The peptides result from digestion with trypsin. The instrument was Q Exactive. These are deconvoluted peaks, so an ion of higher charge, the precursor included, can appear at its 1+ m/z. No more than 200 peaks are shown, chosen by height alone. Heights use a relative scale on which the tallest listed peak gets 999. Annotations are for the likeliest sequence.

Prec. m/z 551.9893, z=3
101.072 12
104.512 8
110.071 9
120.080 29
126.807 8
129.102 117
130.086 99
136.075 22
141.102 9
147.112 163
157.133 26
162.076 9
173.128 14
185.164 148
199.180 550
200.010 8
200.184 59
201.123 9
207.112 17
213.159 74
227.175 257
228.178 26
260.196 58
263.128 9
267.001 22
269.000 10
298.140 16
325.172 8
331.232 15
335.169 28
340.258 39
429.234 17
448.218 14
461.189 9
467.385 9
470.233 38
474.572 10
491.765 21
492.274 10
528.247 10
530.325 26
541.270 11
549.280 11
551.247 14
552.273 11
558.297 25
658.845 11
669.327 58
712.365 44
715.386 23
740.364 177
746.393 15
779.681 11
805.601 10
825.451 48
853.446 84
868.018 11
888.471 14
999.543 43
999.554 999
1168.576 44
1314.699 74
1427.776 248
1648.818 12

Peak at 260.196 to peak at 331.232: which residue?
A difference of 71.036 is observed; it matches alanine (A), residue mass 71.037.

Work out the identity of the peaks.
147.112 y1 | 260.196 y2 | 331.232 y3 | 530.325 y5 | 746.393 y7 | 999.554 y9 | 1314.699 y12 | 1427.776 y13 | 227.175 b2 | 340.258 b3 | 129.102 y1-H2O | 130.086 y1-NH3 | 491.765 y9-NH3++ | 549.280 y10-NH3++ | 199.180 a2 | 173.128 int(VT-CO) | 185.164 int(IV-CO) | 201.123 int(VT) | 213.159 int(IV) | 429.234 int(IVTD) | 470.233 int(TDPR) | 541.270 int(PRTDA) | 669.327 int(PRTDAQ) | 101.072 Imm-Q | 200.184 a2 isotope | 228.178 b2 isotope

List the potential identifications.
LIIVTDPRTDAQAIK 99%

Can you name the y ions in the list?
y1, y2, y3, y5, y7, y9, y12 and y13.